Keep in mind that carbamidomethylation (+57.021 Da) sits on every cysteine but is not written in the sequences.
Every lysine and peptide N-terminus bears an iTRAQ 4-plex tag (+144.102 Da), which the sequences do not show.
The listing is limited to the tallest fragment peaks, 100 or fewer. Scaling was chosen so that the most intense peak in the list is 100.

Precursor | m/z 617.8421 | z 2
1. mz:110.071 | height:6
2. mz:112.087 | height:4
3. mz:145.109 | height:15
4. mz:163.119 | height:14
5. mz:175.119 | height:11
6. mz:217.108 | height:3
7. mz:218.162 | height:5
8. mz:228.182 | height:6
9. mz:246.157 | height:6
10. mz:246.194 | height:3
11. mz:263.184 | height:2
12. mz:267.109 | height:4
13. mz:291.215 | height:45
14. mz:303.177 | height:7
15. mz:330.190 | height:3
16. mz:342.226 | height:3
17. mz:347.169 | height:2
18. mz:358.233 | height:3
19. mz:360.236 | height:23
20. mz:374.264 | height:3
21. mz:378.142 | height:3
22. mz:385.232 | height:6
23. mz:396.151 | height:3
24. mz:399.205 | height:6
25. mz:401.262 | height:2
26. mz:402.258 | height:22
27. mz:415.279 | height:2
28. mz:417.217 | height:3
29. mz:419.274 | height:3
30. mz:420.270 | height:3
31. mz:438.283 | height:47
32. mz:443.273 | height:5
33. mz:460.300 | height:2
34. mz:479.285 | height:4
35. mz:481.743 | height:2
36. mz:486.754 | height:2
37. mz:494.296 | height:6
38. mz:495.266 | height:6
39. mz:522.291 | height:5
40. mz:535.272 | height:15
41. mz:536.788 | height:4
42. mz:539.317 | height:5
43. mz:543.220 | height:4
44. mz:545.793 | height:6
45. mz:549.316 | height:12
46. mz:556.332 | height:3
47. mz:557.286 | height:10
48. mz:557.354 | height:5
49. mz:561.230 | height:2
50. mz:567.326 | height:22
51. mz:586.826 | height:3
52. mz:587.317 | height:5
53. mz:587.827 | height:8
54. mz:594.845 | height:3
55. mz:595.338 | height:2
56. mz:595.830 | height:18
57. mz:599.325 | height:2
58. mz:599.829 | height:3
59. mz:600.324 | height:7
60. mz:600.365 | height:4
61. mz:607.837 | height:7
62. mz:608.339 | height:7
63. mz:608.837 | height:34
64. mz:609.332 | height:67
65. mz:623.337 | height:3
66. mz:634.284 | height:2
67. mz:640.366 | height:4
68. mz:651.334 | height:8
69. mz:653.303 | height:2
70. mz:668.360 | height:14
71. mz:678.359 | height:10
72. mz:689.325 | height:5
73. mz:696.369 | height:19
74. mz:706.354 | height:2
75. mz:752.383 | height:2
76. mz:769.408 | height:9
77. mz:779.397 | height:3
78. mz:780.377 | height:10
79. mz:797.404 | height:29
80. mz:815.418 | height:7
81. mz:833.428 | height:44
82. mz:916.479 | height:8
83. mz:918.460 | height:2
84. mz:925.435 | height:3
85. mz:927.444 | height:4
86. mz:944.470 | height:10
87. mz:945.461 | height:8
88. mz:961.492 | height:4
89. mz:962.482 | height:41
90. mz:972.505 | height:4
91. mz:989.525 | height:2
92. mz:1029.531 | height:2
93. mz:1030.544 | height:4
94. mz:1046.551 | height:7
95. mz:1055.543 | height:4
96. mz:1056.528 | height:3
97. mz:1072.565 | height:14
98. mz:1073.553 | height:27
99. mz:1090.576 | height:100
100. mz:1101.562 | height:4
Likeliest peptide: TRHEEFK, 0.99
Mods: only the fixed ones | Calculated mass: 1233.6710 Da | Mass error: -1.1 ppm | Cleavages seen: 6 of 6 | From protein: Nucleobindin-2 (Nucb2, P81117) | Neutral mass: 1233.670 Da | Order not shown by the fragments: none
Fragment matches:
ion	m/z
p-NH3++	609.332
y2+	438.283
y1+	291.215
y5+	833.428
p-H2O++	608.837
b5+	797.404
b2+	402.258
y3+	567.326
y4+	696.369
cleaved tag	145.109
b4+	668.360
y3-H2O+	549.316
y4-H2O+	678.359
b5-NH3+	780.377
b6+	944.470
a5+	769.408
b4-NH3+	651.334
a6+	916.479
y5-H2O+	815.418
b1+	246.157
b2-NH3+	385.232
y6++	495.266
b5++	399.205
imm H	110.071
b3-NH3+	522.291
b3+	539.317
a1+	218.162
internal-HE	267.109
b6-NH3+	927.444
y6-NH3+	972.505
internal-HEEF	543.220
imm R-NH3	112.087
a4+	640.366
y5++	417.217
a2+	374.264
internal-HEE	396.151
b5-H2O+	779.397
internal-HEE-H2O	378.142
y2-H2O+	420.270
y6-NH3++	486.754
y6+	989.525

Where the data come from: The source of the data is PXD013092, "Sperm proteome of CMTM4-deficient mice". Sampled organism(s): Mus musculus. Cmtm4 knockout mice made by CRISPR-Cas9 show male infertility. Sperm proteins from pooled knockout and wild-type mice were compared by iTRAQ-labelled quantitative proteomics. The sample: material: sperm; itraq mix: Cmtm4 knockout and wild type. Enzyme: trypsin. The measurements were made on Q Exactive.